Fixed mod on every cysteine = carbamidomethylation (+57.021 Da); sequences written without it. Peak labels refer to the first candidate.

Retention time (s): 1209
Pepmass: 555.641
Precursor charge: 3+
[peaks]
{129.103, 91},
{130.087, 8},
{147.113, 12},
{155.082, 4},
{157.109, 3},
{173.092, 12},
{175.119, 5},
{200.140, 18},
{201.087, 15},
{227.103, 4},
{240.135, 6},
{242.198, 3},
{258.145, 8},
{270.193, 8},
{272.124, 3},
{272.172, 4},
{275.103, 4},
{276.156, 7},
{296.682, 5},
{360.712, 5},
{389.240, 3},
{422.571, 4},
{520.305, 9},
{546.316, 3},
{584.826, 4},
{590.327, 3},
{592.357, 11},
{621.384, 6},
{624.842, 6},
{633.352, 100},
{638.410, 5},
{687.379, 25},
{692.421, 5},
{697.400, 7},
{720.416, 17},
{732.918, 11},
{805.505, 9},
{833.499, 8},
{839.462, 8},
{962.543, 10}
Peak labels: [(633.352, "y11++"), (200.140, "AK internal"), (201.087, "b2"), (173.092, "a2"), (732.918, "y13++"), (520.305, "y9++"), (697.400, "y12++"), (240.135, "b5-H2O++"), (624.842, "y11-NH3++"), (621.384, "y5-NH3"), (638.410, "y5"), (692.421, "y6-NH3"), (175.119, "y1"), (584.826, "y10++"), (272.172, "y2"), (227.103, "PE internal"), (157.109, "y1-H2O"), (272.124, "b3")]
Peptide candidates:
- AEAKPETQTAPLRPR - secure
Modified residues: none
Share of listed intensity explained: 47%
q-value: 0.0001
Protein: G3BP stress granule assembly factor 2b (G3BP2, A0A671WR87)
Location: 280-294
Taxon: Sparus aurata
Residues the ladder does not order: A1-E2, T7-A10, P11-R13
Probable second peptide in the scan: RLPPQQIEK (2+), giving y1 147.113, b2 270.193, y2 276.156, y3 389.240, b5 592.357, b6 720.416, b7 833.499, y7 839.462, b8 962.543

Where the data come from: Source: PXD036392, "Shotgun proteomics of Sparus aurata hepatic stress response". Organism: Sparus aurata. Conditions of this sample: material: liver; trial: overcrowding; time: 54 days. Digestion enzyme: trypsin. Instrument = Q Exactive.